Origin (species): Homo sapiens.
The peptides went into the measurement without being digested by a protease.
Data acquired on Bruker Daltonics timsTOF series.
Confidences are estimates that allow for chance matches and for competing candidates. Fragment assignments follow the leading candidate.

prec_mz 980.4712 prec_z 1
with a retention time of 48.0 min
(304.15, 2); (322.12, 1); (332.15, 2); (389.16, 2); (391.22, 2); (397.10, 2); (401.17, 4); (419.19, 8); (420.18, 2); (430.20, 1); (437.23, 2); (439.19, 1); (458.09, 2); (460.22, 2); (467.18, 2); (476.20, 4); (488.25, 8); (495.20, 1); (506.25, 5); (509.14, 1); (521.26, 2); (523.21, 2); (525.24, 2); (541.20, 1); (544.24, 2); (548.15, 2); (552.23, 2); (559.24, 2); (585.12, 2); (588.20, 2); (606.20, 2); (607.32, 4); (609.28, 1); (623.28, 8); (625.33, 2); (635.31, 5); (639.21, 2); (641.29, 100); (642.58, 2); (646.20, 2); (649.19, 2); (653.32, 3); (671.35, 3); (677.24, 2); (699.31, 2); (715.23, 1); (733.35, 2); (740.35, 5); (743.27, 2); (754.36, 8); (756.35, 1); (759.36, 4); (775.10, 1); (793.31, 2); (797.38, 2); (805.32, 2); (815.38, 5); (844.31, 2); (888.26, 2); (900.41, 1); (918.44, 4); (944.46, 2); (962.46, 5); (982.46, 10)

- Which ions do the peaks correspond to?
  m/z 544.24: y5
m/z 641.29: y6
m/z 754.36: y7
m/z 437.23: b4
m/z 671.35: b6
m/z 815.38: b8
m/z 439.19: y4-H2O
m/z 623.28: y6-H2O
m/z 506.25: b5-H2O
m/z 653.32: b6-H2O
m/z 740.35: b7-H2O
m/z 797.38: b8-H2O
m/z 962.46: precursor-H2O
m/z 332.15: internal PSF
m/z 419.19: internal PSFS
m/z 476.20: internal PSFSG

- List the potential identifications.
  1. EPIPSFSGF: very strong

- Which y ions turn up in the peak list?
  y5, y6 and y7.

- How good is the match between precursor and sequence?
  Taking 980.4724 as the calculated m/z, the error equals -1.2 ppm.